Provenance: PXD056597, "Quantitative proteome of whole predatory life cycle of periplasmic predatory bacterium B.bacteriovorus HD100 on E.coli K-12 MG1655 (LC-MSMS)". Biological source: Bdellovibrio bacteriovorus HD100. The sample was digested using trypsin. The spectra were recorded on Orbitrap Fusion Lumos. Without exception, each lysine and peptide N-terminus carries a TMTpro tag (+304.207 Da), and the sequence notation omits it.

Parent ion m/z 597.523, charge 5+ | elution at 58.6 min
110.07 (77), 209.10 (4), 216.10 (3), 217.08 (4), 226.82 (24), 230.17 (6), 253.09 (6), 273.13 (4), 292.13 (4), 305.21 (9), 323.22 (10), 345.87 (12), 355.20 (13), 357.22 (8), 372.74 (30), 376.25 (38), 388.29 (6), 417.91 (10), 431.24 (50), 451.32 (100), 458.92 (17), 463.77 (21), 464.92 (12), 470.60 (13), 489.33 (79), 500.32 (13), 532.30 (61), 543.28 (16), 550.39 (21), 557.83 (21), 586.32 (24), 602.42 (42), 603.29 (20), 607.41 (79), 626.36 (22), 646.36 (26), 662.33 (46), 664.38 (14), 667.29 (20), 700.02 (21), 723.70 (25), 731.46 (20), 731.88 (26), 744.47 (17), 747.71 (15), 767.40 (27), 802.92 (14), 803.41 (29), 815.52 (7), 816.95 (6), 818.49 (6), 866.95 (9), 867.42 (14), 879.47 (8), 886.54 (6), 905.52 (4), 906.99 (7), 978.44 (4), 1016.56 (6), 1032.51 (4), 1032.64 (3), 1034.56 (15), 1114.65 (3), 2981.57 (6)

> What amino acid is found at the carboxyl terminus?
Lysine, written K.

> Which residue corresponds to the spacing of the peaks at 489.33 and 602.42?
With a residue mass of 113.08, leucine or isoleucine (L/I) matches the gap of 113.09.

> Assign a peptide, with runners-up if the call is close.
ALLESSEHYQAAQHDLAAHGVK [0.99]

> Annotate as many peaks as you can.
imm(H) at 110.07, int. AH at 209.10, int. ES at 217.08, int. HD at 253.09, int. YQ at 292.13, cleaved tag at 305.21, y4(2+) at 372.74, b1 at 376.25, y9(3+) at 417.91, y1 at 451.32, b2 at 489.33, y7(2+) at 500.32, y2 at 550.39, y8(2+) at 557.83, b8(2+) at 586.32, b3 at 602.42, y3 at 607.41, y9(2+) at 626.36, b15(3+) at 662.33, b16(3+) at 700.02, b17(3+) at 723.70, b4 at 731.46, b10(2+) at 731.88, y4 at 744.47, b11(2+) at 767.40, b12(2+) at 802.92, y13-17(2+) at 816.95, b5 at 818.49, b13(2+) at 866.95, y6 at 886.54, b6 at 905.52, y14(2+) at 906.99, b7-18 at 1016.56, b7 at 1034.56, y8 at 1114.65

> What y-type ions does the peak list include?
y1, y2, y3, y4, y6, y7, y8, y9 and y14.

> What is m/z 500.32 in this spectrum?
The peak at m/z 500.32 belongs to y7(2+), i.e. the last 7 residues (LAAHGVK), charge 2+.

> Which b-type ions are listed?
b1, b2, b3, b4, b5, b6, b7, b8, b10, b11, b12, b13, b15, b16 and b17.